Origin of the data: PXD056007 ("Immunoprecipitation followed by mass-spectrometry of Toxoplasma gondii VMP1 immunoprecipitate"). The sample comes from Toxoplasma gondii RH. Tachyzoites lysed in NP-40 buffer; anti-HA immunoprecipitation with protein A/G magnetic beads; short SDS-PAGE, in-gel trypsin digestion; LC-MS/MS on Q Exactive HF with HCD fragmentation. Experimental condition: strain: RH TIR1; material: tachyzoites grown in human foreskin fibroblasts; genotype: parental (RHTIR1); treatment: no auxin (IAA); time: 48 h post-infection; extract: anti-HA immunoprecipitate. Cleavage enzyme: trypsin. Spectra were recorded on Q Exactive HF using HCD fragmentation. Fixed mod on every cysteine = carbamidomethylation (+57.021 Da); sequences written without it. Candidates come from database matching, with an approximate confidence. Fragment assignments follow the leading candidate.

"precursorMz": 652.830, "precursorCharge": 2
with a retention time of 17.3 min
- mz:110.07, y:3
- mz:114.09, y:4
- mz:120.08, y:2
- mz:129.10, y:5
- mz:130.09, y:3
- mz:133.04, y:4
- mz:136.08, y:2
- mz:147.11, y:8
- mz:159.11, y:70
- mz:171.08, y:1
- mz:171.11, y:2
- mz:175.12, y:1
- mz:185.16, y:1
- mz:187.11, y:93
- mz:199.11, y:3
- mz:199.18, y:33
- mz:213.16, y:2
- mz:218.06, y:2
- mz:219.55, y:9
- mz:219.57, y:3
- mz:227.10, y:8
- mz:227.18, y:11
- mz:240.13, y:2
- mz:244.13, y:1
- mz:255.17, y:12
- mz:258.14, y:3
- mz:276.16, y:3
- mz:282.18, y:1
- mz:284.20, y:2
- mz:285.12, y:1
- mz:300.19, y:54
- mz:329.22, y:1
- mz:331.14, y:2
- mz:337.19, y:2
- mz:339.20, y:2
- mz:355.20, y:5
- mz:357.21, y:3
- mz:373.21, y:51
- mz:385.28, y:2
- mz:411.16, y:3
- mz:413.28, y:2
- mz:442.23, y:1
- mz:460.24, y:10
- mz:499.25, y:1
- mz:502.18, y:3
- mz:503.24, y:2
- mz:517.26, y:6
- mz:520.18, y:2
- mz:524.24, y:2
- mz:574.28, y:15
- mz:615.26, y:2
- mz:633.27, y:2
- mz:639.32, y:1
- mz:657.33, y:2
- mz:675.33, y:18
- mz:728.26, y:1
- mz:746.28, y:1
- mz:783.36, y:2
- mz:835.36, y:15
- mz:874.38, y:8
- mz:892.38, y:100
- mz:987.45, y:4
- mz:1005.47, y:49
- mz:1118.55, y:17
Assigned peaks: {"y9": 892.38, "b2": 187.11, "a2": 159.11, "b3": 300.19, "y3": 373.21, "y10": 1005.47, "internal II-CO": 199.18, "y7": 675.33, "y11": 1118.55, "y8": 835.36, "y6": 574.28, "internal II": 227.18, "y4": 460.24, "internal PE": 227.10, "y1": 147.11, "y9-H2O": 874.38, "y5": 517.26, "y1-H2O": 129.10, "y3-H2O": 355.20, "y10-H2O": 987.45, "imm. C(cam)": 133.04, "internal PE-CO": 199.11, "y1-NH3": 130.09, "y2-H2O": 258.14, "y2": 276.16, "internal IG": 171.11, "b4": 413.28, "internal IIG": 284.20, "y7-H2O": 657.33, "y10(2+)": 503.24, "internal GC": 218.06, "internal VI": 213.16, "internal IGC": 331.14, "a4": 385.28, "internal VI-CO": 185.16, "y5-H2O": 499.25, "b3-H2O": 282.18, "y4-H2O": 442.23}
First choice: SVIIGCTGGSPEK 99%
Mods: only the fixed ones
Chemical formula: C54H93N15O20S
Calculated mass: 1303.6442 Da
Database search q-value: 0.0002
Observed mass: 1303.645 Da
Order not shown by the fragments: S1-V2